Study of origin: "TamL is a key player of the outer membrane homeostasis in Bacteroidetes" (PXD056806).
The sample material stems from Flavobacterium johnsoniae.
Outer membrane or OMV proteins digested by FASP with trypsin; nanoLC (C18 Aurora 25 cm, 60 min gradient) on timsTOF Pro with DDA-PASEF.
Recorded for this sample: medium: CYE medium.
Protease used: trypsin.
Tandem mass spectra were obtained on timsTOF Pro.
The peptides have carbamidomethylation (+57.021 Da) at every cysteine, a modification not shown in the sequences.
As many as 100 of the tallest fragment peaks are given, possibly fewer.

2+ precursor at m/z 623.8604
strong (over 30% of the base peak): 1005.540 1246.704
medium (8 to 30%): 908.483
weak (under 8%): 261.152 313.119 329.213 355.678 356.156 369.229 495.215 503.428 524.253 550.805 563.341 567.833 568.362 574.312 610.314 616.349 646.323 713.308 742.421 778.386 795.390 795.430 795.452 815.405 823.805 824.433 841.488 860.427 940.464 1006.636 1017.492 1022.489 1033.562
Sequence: LKPIGQTFTNK
Estimated confidence: 99%
Modified residues: none
Error: -1.5 ppm
Matched intensity: 64%
Bonds covered: 6 of 10
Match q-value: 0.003
Protein match: Enoyl-[acyl-carrier-protein] reductase [NADH] (fabV, A5FE91)
Order taken from the database: L1-K2, G5-Q6, T7-T9
Matched peaks: 261.152 y2 | 550.805 b10++ | 610.314 y5 | 778.386 y7-NH3 | 795.390 y7 | 908.483 y8 | 1005.540 y9 | 1246.704 parent